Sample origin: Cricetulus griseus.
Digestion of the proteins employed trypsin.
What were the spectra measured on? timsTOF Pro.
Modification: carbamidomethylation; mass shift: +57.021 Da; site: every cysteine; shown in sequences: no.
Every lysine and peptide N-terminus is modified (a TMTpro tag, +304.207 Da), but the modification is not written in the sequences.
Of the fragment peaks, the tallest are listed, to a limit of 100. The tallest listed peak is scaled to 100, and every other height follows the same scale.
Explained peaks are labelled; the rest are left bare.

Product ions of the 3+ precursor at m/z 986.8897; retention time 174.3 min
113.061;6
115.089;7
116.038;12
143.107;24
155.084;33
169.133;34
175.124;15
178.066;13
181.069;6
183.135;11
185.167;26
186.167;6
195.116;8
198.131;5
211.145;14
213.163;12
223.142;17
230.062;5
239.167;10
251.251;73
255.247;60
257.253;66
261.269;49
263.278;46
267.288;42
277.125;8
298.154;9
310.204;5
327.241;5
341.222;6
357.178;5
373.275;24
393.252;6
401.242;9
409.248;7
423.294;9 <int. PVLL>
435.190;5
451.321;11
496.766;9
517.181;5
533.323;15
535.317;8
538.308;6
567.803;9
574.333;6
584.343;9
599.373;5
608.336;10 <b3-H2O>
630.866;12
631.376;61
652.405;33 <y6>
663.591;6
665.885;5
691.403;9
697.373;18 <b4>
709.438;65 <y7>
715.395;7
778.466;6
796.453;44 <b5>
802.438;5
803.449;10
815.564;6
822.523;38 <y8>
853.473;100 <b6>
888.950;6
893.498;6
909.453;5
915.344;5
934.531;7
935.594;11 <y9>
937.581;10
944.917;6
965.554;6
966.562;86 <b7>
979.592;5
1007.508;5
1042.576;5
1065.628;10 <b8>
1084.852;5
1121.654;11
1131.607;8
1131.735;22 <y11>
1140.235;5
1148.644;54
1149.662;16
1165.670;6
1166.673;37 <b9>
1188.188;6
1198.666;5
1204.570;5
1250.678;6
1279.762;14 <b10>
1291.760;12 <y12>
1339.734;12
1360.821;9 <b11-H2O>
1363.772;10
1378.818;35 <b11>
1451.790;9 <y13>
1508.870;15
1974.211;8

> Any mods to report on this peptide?
None.

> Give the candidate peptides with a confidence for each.
FSSAVGLVTIVECCPVLLGPPLLGR
How sure: 0.99

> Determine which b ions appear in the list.
b4, b5, b6, b7, b8, b9, b10 and b11.

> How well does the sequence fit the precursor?
From the calculated m/z, 986.8875, an error of +2.2 ppm follows.

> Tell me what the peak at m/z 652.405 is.
The annotation at m/z 652.405 is y6, which stands for the last 6 residues (PPLLGR), charge 1+.